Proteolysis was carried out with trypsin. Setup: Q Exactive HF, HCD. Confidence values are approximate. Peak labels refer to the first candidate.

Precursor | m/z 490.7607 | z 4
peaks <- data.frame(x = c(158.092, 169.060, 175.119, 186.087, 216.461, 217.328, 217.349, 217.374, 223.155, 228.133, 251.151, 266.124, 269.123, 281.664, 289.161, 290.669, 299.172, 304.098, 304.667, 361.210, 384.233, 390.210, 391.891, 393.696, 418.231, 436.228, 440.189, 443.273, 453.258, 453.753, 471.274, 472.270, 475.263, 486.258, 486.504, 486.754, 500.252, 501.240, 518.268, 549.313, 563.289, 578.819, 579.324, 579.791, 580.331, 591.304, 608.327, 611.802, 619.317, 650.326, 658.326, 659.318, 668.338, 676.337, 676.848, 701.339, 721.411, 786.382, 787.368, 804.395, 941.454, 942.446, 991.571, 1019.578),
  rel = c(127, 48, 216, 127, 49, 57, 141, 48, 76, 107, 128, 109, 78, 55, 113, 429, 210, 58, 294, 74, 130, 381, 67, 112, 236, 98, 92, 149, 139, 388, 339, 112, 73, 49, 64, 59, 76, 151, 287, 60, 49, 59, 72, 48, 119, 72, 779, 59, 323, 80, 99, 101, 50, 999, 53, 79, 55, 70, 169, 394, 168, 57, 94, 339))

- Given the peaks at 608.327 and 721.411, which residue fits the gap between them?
  The residue matching the gap of 113.084 is leucine or isoleucine (L/I), residue mass 113.084.

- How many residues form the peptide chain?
  17 residues.

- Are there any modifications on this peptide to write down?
  Modifications to report: none.

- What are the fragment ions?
  158.092 (y1-NH3), 175.119 (y1), 186.087 (internal NA), 223.155 (internal HI-CO), 228.133 (internal LN), 251.151 (internal HI), 266.124 (internal HQ), 289.161 (y2), 299.172 (internal INA), 304.667 (b5²⁺), 361.210 (b6²⁺), 384.233 (b3), 390.210 (y3), 393.696 (y7-H2O²⁺), 418.231 (b7²⁺), 436.228 (internal HINA), 453.258 (b4-H2O), 453.753 (b8²⁺), 486.258 (precursor-H2O⁴⁺), 486.504 (precursor-NH3⁴⁺), 486.754 (precursor-NH3⁴⁺ isotope), 500.252 (y4-H2O), 501.240 (y4-NH3), 518.268 (y4), 563.289 (y10²⁺), 578.819 (b10²⁺), 579.324 (b10²⁺ isotope), 580.331 (a5), 591.304 (b5-NH3), 608.327 (b5), 611.802 (y11-NH3²⁺), 619.317 (y5), 658.326 (y6-H2O), 659.318 (y6-NH3), 668.338 (y12-NH3²⁺), 676.337 (y6), 676.848 (y12²⁺), 721.411 (b6), 786.382 (y7-H2O), 787.368 (y7-NH3), 804.395 (y7), 941.454 (y8), 1019.578 (b9)

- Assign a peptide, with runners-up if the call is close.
  RLNSHINALHQGTQTNR (near certain)

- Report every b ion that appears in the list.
  b3, b5, b6, b7, b8, b9 and b10.